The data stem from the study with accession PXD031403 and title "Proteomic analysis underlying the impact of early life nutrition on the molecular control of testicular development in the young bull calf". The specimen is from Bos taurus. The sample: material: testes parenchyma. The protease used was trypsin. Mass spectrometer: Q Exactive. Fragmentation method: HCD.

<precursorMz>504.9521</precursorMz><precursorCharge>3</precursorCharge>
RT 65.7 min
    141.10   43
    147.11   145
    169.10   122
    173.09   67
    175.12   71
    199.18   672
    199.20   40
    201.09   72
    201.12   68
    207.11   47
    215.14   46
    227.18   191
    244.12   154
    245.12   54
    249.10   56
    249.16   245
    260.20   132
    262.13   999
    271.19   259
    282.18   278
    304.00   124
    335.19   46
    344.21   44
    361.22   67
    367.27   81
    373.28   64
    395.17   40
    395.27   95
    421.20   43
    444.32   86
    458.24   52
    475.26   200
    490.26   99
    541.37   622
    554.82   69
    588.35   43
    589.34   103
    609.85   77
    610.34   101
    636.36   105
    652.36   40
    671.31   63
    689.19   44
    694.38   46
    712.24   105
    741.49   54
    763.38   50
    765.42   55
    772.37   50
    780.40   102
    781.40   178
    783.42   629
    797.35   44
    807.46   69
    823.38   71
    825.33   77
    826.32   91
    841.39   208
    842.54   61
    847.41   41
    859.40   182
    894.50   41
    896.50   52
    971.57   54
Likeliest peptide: YLQHETSIPALLK
Certainty: 99%
PTMs: none; Molecular formula: C70H113N17O20; Precursor error: -0.2 ppm; Intensity explained: 35%; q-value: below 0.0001; Protein: Endoplasmic reticulum aminopeptidase 2 (ERAP2, A6QPT7); Measured neutral mass: 1511.834 Da; Residues whose order the peaks leave open: Y1-Q3
Fragment annotation: 147.11 = y1, 260.20 = y2, 373.28 = y3, 444.32 = y4, 541.37 = y5, 271.19 = y5++, 741.49 = y7, 842.54 = y8, 971.57 = y9, 554.82 = y10++, 671.31 = b5, 772.37 = b6, 859.40 = b7, 609.85 = y11-H2O++, 610.34 = y11-NH3++, 841.39 = b7-H2O, 421.20 = b7-H2O++, 249.16 = a2, 282.18 = int IPA, 395.17 = int QHE, 395.27 = int IPAL
Looks chimeric with: LIFSTITSK (2+), giving 227.18 = b2, 335.19 = y3, 636.36 = y6, 783.42 = y7, 896.50 = y8